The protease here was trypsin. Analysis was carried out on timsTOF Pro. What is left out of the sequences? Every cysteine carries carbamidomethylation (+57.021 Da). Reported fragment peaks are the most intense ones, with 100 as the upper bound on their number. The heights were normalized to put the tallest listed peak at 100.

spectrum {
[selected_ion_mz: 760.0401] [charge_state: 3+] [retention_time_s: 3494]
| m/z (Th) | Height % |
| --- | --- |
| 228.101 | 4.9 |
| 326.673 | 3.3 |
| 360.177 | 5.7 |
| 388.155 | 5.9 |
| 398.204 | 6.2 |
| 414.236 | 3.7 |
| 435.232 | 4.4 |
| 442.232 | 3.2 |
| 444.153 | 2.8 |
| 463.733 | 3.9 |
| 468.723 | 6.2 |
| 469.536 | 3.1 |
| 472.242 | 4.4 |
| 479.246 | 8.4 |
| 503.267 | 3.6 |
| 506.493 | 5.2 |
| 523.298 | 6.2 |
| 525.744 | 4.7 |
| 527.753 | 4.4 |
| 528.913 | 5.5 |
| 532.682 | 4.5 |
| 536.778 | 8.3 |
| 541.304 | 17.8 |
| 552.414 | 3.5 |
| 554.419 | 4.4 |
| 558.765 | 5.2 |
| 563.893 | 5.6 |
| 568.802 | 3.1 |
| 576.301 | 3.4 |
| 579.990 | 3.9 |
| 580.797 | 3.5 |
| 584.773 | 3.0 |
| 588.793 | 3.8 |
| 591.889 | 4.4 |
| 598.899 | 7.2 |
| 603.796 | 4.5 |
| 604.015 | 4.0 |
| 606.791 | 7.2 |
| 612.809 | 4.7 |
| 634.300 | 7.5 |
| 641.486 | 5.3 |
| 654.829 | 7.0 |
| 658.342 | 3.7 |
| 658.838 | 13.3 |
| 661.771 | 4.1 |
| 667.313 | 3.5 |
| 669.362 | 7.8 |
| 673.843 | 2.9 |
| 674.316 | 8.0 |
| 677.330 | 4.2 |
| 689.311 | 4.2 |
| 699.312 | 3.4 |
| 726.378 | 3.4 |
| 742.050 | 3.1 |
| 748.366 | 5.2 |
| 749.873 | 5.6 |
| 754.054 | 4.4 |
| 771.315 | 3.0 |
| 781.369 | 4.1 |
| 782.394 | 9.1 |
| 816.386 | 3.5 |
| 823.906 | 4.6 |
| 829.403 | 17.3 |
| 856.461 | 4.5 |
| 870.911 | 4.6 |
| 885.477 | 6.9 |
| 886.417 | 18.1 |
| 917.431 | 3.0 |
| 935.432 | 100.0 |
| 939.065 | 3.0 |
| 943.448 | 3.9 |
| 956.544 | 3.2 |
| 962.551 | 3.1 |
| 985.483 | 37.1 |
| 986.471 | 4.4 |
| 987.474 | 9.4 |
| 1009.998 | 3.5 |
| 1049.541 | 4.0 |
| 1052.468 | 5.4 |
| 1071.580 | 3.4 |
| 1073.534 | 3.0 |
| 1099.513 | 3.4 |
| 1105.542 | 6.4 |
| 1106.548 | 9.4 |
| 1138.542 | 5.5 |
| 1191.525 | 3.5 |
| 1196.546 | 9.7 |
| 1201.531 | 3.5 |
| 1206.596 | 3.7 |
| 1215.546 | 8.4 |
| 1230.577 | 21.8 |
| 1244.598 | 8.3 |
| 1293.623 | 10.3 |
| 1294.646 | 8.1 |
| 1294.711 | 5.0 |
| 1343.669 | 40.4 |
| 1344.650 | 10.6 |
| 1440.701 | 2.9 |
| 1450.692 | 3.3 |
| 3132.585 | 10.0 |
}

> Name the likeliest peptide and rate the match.
ERGVVQCGVSTGLPGFSVADDK [99%]

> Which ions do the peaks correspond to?
326.673 -> b6-NH3²⁺, 442.232 -> b4, 523.298 -> b5-H2O, 527.753 -> b10-H2O²⁺, 541.304 -> b5, 603.796 -> y12²⁺, 606.791 -> b12-H2O²⁺, 634.300 -> y6, 669.362 -> b6, 781.369 -> y7, 829.403 -> b7, 886.417 -> b8, 917.431 -> y9-H2O, 935.432 -> y9, 985.483 -> b9, 1105.542 -> y11, 1206.596 -> y12, 1230.577 -> b12, 1293.623 -> y13, 1343.669 -> b13, 1440.701 -> b14

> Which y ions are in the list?
y6, y7, y9, y11, y12 and y13.